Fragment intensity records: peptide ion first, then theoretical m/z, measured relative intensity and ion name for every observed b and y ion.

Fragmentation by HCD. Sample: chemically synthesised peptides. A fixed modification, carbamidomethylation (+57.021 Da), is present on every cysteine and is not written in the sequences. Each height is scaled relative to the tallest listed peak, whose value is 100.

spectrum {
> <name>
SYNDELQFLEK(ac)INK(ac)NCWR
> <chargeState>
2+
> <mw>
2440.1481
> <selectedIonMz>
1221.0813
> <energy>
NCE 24
#MZ	Abundance	ion
175.119	13	y1
251.103	4	b2
361.198	11	y2
365.146	1	b3
480.173	6	b4
521.229	20	y3
609.215	12	b5
635.272	42	y4
722.299	18	b6
805.377	21	y5
850.358	15	b7
860.435	4	y12(2+)
919.420	100	y6
997.426	22	b8
1032.504	47	y7
1110.510	16	b9
1202.610	46	y8
1239.553	11	b10
1331.652	49	y9
1409.658	16	b11
1444.737	32	y10
1522.742	10	b12
1591.805	29	y11
1719.864	13	y12
1806.891	2	b14
1832.948	2	y13
}

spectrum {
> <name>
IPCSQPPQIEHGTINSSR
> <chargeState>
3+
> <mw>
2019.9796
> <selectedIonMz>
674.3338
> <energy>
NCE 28
#MZ	Abundance	ion
175.119	5	y1
211.144	14	b2
436.223	5	y8(2+)
586.265	10	b5
644.311	5	b11(2+)
669.842	10	y12(2+)
718.368	100	y13(2+)
734.379	14	y7
825.913	14	y15(2+)
871.438	10	y8
905.929	24	y16(2+)
1000.481	5	y9
}

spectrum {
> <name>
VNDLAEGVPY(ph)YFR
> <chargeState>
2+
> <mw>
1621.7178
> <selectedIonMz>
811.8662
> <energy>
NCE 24
#MZ	Abundance	ion
175.119	1	y1
214.119	2	b2
322.187	2	y2
329.146	14	b3
442.230	5	b4
513.267	6	b5
642.309	7	b6
699.331	8	b7
798.399	17	b8
825.333	100	y5
924.402	6	y6
981.423	27	y7
1110.466	13	y8
1181.503	19	y9
1294.587	2	y10
1409.614	3	y11
}

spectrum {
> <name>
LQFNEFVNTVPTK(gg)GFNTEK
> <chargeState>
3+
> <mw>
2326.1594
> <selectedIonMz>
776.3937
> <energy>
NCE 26
#MZ	Abundance	ion
147.113	2	y1
242.150	44	b2
377.203	2	y3
389.218	5	b3
469.241	1	y7(2+)
491.246	3	y4
503.261	2	b4
568.291	79	y9(2+)
617.825	5	y10(2+)
632.304	4	b5
638.314	3	y5
695.336	10	y6
725.370	4	y12(2+)
774.904	3	y13(2+)
779.372	5	b6
848.439	6	y14(2+)
878.441	6	b7
912.960	5	y15(2+)
937.474	4	y7
969.981	9	y16(2+)
992.484	3	b8
1026.513	1	b17(2+)
1038.521	3	y8
1043.516	34	y17(2+)
1093.531	6	b9
1107.545	2	y18(2+)
1135.574	100	y9
1192.600	2	b10
1234.643	5	y10
1335.690	3	y11
1449.733	6	y12
1548.802	2	y13
}

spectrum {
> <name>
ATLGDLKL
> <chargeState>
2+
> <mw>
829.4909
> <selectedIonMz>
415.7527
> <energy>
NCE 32
#MZ	Abundance	ion
132.102	8	y1
173.092	52	b2
260.197	77	y2
329.710	7	y6(2+)
373.281	49	y3
380.234	1	y7(2+)
458.225	2	b5
488.308	12	y4
545.329	100	y5
658.413	59	y6
759.461	11	y7
}

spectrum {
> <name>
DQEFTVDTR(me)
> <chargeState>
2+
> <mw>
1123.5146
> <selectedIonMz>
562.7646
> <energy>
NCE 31
#MZ	Abundance	ion
189.135	14	y1
244.093	90	b2
290.182	100	y2
373.135	37	b3
405.209	27	y3
504.278	27	y4
605.325	84	y5
752.394	100	y6
881.436	99	y7
}

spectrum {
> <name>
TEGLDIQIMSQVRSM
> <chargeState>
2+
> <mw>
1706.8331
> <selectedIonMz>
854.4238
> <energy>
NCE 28
#MZ	Abundance	ion
231.098	31	b2
288.119	41	b3
393.191	32	y3
401.203	10	b4
492.260	20	y4
516.230	37	b5
540.270	3	y9(2+)
620.318	16	y5
629.314	18	b6
707.350	59	y6
736.382	9	b13(2+)
757.373	17	b7
803.900	3	y14(2+)
838.391	80	y7
870.457	16	b8
951.475	69	y8
1079.534	100	y9
1192.618	32	y10
1307.645	42	y11
1315.656	4	b12
1420.729	5	y12
1477.750	17	y13
}

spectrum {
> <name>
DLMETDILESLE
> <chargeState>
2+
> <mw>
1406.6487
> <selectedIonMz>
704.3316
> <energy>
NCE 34
#MZ	Abundance	ion
148.060	100	y1
229.118	53	b2
261.145	53	y2
348.177	9	y3
360.159	18	b3
489.201	13	b4
590.249	12	b5
705.276	25	b6
818.360	29	b7
931.444	14	b8
1060.487	4	b9
}